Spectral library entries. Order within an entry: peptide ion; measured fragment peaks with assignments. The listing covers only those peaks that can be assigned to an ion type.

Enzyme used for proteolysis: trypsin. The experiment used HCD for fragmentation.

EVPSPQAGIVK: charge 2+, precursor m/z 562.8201
101.071	26	immonium Q
102.055	93	a1
129.103	128	y1-18
130.086	108	y1-17
147.113	171	y1
157.097	402	int. PS-28
167.082	42	int. PS-18
185.092	345	int. PS
201.124	778	a2
211.107	66	b2-18
226.119	96	int. PQ
229.119	84	b2
246.181	70	y2
297.156	51	int. PQA
348.209	42	y7-17(2+)
354.178	69	int. PQAG
356.722	557	y7(2+)
359.268	28	y3
400.237	124	y8(2+)
410.204	34	int. PSPQ
416.287	46	y4
448.764	184	y9(2+)
467.263	146	int. PQAGI
481.241	31	int. PSPQA
487.325	152	y5
538.262	65	int. PSPQAG
566.330	58	int. PQAGIV
598.357	47	y6-17
615.383	80	y6
712.436	999	y7
781.455	29	y8-18
799.469	332	y8
878.505	39	y9-18
896.519	407	y9
Confidence: confident, 99%

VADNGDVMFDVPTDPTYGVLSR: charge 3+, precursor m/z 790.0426
104.053	111	immonium M
120.081	388	immonium F
136.076	246	immonium Y
143.118	141	a2
159.077	26	int. AD-28
169.134	62	int. VP-28
171.113	245	b2
172.072	36	int. NG
173.129	55	int. LS-28
175.119	180	y1
181.097	55	int. PT-18
183.113	34	int. LS-18
185.165	48	int. VL-28
187.072	34	int. AD
197.129	52	int. VP
199.108	109	int. PT
201.124	84	int. LS
213.161	26	int. VL
231.114	33	int. VM
263.103	106	int. FD
286.140	33	b3
287.099	36	int. DNG
296.124	166	int. PTD-18
314.135	236	int. PTD
375.235	63	y3
386.168	34	int. NGDV
394.144	82	int. MFD
402.125	47	int. DNGD
446.748	110	y8(2+)
493.209	32	int. DVMF
531.326	182	y5
554.220	39	b6-18
555.204	72	b6-17
572.232	113	b6
603.312	176	y11(2+)
653.289	39	b7-18
654.273	79	b7-17
671.300	117	b7
694.389	147	y6
785.313	37	b8-17
795.437	116	y7
802.341	73	b8
874.479	54	y8-18
892.490	999	y8
1007.518	202	y9
1047.415	28	b10-17
1064.436	111	b10
1108.566	162	y10
1187.609	85	y11-18
1205.618	408	y11
Confidence: confident, 99%

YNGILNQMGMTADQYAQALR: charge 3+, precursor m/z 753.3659
101.071	283	immonium Q
104.053	450	immonium M
136.076	999	immonium Y
143.118	104	int. GI-28
145.097	143	int. TA-28
155.082	64	int. TA-18
171.113	57	int. GI
173.092	119	int. TA
175.119	408	y1
187.071	76	int. AD
199.181	66	int. IL-28
227.176	54	int. IL
243.109	192	int. NQ
244.093	232	int. DQ
272.106	80	int. GMT-18
278.114	201	b2
285.156	66	int. NGI
288.120	93	int. TAD
288.204	125	y2
290.115	54	int. GMT
315.130	61	int. ADQ
335.135	270	b3
356.192	81	int. LNQ
359.240	223	y3
420.224	141	a4
448.219	153	b4
487.299	277	y4
558.336	733	y5
675.349	54	b6
721.400	758	y6
785.394	56	b7-18
786.380	121	b7-17
803.407	99	b7
832.433	276	y7-17
849.459	480	y7
964.485	607	y8
974.440	64	b9-17
991.468	61	b9
1035.520	434	y9
1136.571	318	y10
1267.610	73	y11
1306.627	90	y12-18
1324.634	209	y12
Confidence: confident, 99%

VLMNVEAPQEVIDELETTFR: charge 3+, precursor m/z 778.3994
101.072	60	immonium Q
102.056	170	immonium E
104.054	64	immonium M
120.082	65	immonium F
158.095	31	y1-17
175.121	186	y1
185.167	308	a2
201.126	67	int. VE-28
213.162	250	b2
215.142	32	int. EL-28
217.082	27	int. DE-28
229.119	142	int. VE
243.134	37	int. EL
245.077	100	int. DE
246.091	96	int. MN
258.109	52	int. QE
297.157	34	int. APQ
300.158	41	int. VEA
305.161	59	y2-17
322.188	103	y2
327.167	32	y5(2+)
343.162	51	int. NVE
344.203	30	b3
345.159	72	int. MNV
355.162	444	int. PQE
358.161	87	int. IDE
359.176	62	int. LMN
414.199	54	int. NVEA
423.236	102	y3
426.202	105	int. EAPQ
430.250	36	a4
441.218	28	b4-17
454.230	197	int. PQEV
458.244	118	b4
474.201	37	int. MNVE
506.273	27	y4-18
524.284	363	y4
529.318	43	a5
540.285	47	b5-17
557.313	135	b5
567.317	45	int. PQEVI
635.315	52	y5-18
636.299	35	y5-17
653.326	499	y5
669.332	50	b6-17
682.343	77	int. PQEVID
686.355	104	b6
739.382	45	b7-18
740.366	196	y12(2+)
757.392	256	b7
766.411	391	y6
780.382	31	y13-17(2+)
788.900	38	y13(2+)
854.444	27	b8
877.443	93	y7-18
895.453	412	y7
982.504	84	b9
992.469	79	y8-18
1010.480	999	y8
1094.522	37	b10-17
1105.555	59	y9-18
1111.547	158	b10
1123.564	686	y9
1210.613	41	b11
1222.633	163	y10
1333.666	34	y11-18
1351.677	132	y11
1576.789	61	y13
Confidence: confident, 99%